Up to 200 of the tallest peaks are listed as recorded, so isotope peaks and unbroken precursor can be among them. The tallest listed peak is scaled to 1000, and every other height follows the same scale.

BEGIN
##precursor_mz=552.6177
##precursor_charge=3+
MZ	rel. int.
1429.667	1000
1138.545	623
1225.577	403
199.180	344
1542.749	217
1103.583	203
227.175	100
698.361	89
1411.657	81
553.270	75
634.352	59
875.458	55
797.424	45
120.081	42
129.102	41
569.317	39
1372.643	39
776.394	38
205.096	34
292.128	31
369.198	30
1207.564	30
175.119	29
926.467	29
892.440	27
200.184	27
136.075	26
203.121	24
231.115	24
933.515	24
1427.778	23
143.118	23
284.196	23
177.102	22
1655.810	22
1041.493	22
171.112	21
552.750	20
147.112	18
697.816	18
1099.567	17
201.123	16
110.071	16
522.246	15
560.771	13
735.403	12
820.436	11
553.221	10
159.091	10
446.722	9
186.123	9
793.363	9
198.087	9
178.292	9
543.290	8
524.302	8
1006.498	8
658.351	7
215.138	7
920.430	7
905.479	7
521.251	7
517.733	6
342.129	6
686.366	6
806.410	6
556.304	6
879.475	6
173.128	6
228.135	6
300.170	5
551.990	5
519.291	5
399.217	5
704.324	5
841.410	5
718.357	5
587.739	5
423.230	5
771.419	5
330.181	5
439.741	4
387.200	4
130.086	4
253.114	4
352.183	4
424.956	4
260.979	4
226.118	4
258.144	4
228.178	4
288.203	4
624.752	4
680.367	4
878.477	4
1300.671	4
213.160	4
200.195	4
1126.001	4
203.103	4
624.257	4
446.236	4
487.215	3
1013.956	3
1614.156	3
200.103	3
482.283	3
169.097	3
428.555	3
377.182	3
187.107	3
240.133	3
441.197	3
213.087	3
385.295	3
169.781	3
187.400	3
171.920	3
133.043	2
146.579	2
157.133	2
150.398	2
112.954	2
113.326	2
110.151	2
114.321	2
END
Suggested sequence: IIGFSPDEVESIH(+57.02)R (confidence 90%)
PTMs: carbamidomethylation on H13
Molecular formula: C73H114N20O24
Calculated monoisotopic mass: 1654.8315 Da
Matched intensity: 76%
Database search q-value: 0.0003
Protein: Unconventional myosin-Ig (Myo1g, Q5SUA5)
Taxon: Mus musculus
Measured neutral mass: 1654.831 Da
Stretches of unproven order: none
Marked peaks: 175.119 is y1 | 369.198 is y2 | 482.283 is y3 | 569.317 is y4 | 698.361 is y5 | 797.424 is y6 | 399.217 is y6^2+ | 926.467 is y7 | 1041.493 is y8 | 521.251 is y8^2+ | 1138.545 is y9 | 1225.577 is y10 | 1372.643 is y11 | 1429.667 is y12 | 1542.749 is y13 | 227.175 is b2 | 284.196 is b3 | 560.771 is y9-H2O^2+ | 1207.564 is y10-H2O | 1411.657 is y12-H2O | 841.410 is b8-H2O | 199.180 is a2 | 143.118 is internal IG-CO | 171.112 is internal IG | 173.128 is internal SI-CO | 177.102 is internal GF-CO | 201.123 is internal SI | 205.096 is internal GF | 213.087 is internal PD | 292.128 is internal GFS | 342.129 is internal PDE | 441.197 is internal PDEV | 110.071 is imm H | 120.081 is imm F | 200.184 is a2 13C | 228.178 is b2 13C

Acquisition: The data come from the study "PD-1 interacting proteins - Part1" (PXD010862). Taxonomy: Mus musculus. The study identifies proteins interacting with the coinhibitory receptor PD-1 in primary mouse CD4+ effector T cells by affinity purification of endogenously Twin-Strep-tagged PD-1 followed by mass spectrometry. Cells from PD-1-OST knock-in mice and from wild-type control mice were left unstimulated or treated with pervanadate for 2, 5 or 15 min, in three independent biological replicates. Short-term expanded CD4+ T cells were lysed in n-dodecyl-β-maltoside buffer. Affinity purification was on Strep-Tactin beads with D-biotin elution, then tryptic digestion. Analysis was on an Orbitrap Fusion Lumos using DDA HCD for the spectral library and SWATH-MS for quantification. Recorded for this sample: material: CD4+ effector T cells; extract: Strep-Tactin affinity purification of PD-1 complexes. Enzyme used for proteolysis: trypsin. What were the spectra measured on? Orbitrap Fusion Lumos. Peaks come from MaxQuant's processed lists, in which most multiply charged fragments are given as 1+.